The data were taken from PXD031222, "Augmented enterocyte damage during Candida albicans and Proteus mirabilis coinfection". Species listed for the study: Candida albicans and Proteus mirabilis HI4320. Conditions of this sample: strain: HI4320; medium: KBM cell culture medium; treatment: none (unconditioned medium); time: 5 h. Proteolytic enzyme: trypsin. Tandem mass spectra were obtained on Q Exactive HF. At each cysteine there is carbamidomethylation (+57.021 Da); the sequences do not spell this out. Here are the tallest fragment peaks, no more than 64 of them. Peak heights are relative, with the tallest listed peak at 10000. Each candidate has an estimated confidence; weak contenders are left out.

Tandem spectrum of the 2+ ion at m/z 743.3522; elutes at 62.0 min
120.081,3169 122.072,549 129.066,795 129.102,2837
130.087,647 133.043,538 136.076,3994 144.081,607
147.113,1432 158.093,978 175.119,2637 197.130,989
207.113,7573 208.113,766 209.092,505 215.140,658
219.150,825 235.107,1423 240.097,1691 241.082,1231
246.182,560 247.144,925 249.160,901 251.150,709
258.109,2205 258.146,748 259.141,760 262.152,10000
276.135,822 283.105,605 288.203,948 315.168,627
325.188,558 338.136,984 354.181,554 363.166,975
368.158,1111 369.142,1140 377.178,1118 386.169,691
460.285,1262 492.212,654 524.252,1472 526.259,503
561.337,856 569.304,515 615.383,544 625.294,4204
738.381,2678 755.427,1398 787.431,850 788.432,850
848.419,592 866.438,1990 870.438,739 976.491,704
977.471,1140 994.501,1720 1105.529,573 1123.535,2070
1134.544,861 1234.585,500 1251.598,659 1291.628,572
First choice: SFQEQQITFDSR
Certainty: 0.99
Lower-ranked matches: nothing close
Precursor mass error: +0.2 ppm
Intensity explained: 62%
Source protein: DUF3748 domain-containing protein (PMI2860, B4EZA0)
Protein positions: 2-13
Measured neutral mass: 1484.690 Da
Residues the ladder does not order: S1-F2
Assignments: 120.081 immonium F | 158.093 y1-NH3 | 175.119 y1 | 197.130 int. IT-H2O | 207.113 a2 | 215.140 int. IT | 235.107 b2 | 240.097 int. QE-H2O | 258.109 int. QE | 262.152 y2 | 276.135 int. FQ | 363.166 b3 | 368.158 int. QEQ-H2O | 377.178 y3 | 386.169 int. QEQ | 492.212 b4 | 524.252 y4 | 625.294 y5 | 738.381 y6 | 848.419 y7-H2O | 866.438 y7 | 976.491 y8-H2O | 977.471 y8-NH3 | 994.501 y8 | 1105.529 y9-H2O | 1123.535 y9 | 1234.585 y10-NH3 | 1251.598 y10